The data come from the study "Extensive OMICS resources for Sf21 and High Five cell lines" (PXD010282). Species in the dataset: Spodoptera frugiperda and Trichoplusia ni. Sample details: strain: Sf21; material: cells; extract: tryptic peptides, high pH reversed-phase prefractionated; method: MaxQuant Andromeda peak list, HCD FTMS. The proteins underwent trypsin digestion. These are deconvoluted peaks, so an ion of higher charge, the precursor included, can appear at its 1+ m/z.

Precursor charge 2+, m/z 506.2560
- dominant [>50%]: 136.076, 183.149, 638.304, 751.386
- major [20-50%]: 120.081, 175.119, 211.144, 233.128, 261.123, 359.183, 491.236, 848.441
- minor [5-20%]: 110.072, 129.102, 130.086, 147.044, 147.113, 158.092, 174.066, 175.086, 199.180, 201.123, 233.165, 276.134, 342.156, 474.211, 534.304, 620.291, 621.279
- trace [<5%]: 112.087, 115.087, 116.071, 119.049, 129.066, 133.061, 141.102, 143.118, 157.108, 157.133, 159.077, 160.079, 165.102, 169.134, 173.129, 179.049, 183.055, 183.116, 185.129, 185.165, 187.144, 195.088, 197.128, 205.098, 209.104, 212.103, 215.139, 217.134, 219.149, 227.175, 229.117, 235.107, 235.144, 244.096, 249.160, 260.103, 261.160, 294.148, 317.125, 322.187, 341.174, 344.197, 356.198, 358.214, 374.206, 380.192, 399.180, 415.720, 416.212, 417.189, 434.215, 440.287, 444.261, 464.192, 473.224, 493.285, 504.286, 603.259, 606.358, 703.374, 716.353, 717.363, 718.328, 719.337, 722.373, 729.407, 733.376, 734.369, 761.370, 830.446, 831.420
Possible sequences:
- YPLFGGW(+15.99)R, moderate
Neutral mass: 1010.497 Da
Fragment matches: 638.30 = y5; 136.08 = immonium Y; 751.39 = y6; 183.15 = int. PL-CO; 120.08 = immonium F; 848.44 = y7; 211.14 = int. PL; 491.24 = y4; 359.18 = y2-H2O; 233.13 = a2; 175.12 = y1; 261.12 = b2; 233.17 = int. LF-CO; 621.28 = y5-NH3; 158.09 = y1-NH3; 474.21 = y4-NH3; 734.37 = y6-NH3; 261.16 = int. LF; 434.22 = y3; 260.10 = int. GW(+15.99); 374.21 = b3; 112.09 = immonium R-NH3; 358.21 = int. PLF; 317.13 = int. GGW(+15.99); 464.19 = int. FGGW(+15.99); 473.22 = y4-H2O; 416.21 = y7-NH3^2; 356.20 = b3-H2O; 417.19 = y3-NH3; 157.11 = y1-H2O; 205.10 = int. FG; 831.42 = y7-NH3